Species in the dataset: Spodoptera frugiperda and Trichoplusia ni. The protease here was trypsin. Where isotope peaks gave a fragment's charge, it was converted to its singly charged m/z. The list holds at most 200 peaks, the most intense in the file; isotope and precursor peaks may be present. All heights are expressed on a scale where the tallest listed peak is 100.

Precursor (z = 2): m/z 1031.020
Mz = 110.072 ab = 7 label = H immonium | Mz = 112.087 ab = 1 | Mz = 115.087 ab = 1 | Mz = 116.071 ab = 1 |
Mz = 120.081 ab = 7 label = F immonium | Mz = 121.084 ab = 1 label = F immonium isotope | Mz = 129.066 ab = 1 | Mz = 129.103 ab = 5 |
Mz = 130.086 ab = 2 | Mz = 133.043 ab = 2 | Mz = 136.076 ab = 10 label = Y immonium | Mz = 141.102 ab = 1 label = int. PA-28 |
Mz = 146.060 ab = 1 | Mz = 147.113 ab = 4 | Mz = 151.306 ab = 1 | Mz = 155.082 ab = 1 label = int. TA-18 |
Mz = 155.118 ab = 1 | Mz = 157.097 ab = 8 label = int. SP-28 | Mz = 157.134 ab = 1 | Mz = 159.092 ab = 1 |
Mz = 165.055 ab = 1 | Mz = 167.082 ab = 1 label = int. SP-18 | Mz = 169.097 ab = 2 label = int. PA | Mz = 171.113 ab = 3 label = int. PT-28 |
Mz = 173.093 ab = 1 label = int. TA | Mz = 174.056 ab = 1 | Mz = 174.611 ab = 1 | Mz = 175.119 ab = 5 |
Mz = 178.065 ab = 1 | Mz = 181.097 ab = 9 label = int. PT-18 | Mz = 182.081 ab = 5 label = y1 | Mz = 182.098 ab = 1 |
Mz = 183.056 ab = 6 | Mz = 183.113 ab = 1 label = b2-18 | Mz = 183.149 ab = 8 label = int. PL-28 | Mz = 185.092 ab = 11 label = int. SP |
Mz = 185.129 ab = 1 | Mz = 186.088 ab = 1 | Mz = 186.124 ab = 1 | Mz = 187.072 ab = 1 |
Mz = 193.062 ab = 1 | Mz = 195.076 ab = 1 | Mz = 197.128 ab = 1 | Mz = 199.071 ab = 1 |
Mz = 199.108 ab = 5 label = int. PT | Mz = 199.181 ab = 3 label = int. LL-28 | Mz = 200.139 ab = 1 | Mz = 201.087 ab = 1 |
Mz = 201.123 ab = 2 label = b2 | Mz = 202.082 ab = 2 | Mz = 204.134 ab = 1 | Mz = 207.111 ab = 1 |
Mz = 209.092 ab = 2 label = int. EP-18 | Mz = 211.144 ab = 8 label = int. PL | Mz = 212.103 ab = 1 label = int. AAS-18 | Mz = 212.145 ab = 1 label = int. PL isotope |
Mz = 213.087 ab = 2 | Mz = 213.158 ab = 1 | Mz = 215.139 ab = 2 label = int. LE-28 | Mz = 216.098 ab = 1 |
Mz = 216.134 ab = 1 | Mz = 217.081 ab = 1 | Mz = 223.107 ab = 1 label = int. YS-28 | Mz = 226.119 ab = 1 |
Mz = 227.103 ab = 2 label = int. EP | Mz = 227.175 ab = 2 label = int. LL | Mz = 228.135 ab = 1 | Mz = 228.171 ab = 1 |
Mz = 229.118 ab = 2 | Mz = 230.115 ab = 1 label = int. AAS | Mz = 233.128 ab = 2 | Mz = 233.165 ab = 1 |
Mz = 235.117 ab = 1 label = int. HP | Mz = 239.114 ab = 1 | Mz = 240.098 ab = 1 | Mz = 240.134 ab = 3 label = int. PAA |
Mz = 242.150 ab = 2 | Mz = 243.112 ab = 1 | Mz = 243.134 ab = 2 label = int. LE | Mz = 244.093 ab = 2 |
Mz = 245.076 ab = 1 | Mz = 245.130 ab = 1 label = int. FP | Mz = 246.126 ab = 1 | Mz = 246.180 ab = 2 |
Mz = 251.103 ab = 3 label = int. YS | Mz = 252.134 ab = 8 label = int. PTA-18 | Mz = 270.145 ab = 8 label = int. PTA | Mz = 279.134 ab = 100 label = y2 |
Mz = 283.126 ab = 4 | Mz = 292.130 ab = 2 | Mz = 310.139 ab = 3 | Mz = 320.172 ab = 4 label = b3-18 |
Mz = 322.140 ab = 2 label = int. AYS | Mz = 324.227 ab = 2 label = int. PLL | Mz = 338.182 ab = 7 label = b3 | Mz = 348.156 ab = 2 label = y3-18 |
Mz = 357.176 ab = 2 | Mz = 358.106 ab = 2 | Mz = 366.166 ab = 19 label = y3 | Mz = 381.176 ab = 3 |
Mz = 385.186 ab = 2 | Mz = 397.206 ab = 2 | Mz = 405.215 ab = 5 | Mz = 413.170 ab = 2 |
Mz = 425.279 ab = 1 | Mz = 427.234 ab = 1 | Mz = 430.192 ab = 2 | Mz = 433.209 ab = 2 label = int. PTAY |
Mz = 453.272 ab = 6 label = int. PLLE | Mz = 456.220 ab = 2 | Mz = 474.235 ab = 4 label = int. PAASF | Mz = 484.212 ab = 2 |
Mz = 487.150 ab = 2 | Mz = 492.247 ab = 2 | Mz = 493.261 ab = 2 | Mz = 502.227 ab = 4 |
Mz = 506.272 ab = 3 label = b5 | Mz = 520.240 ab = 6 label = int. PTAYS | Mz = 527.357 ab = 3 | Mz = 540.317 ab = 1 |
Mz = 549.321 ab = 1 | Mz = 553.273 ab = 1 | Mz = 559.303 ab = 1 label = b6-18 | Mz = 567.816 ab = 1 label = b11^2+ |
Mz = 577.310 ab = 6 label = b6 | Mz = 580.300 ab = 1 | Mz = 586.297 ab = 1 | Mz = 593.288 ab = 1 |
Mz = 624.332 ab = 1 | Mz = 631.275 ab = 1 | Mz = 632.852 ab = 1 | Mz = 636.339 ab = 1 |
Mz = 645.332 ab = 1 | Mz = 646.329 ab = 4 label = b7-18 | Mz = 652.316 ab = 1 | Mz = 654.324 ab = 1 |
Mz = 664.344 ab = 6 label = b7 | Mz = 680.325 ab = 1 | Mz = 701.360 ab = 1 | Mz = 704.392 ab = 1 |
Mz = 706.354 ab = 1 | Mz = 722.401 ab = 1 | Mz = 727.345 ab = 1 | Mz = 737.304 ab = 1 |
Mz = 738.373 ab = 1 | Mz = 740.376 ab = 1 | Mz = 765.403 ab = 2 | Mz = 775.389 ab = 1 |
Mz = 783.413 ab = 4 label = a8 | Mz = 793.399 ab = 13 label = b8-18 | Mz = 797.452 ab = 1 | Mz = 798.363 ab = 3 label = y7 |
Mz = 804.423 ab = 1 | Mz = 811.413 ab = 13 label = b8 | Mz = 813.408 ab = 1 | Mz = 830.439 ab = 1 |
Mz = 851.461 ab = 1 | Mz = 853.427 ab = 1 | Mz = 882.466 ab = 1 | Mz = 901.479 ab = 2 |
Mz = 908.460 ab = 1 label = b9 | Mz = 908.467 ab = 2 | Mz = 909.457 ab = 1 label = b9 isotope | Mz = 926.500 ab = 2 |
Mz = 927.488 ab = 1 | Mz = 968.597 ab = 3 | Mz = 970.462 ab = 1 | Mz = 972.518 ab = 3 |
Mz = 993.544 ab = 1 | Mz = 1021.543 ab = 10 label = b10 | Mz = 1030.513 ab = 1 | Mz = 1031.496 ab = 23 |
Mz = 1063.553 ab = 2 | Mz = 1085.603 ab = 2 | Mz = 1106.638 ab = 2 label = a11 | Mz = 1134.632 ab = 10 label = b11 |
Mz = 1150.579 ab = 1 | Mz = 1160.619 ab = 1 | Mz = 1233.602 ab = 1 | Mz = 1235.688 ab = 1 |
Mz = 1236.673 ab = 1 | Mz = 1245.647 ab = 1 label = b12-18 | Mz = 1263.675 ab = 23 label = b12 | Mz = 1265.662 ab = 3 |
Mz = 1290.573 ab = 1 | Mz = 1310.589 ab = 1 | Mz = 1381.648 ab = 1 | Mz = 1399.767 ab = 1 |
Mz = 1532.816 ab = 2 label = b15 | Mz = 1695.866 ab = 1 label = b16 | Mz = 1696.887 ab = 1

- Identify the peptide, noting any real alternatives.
  LSHPAASFPLLEPTAYSPY (confidence 99%)

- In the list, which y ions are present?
  y1, y2, y3 and y7.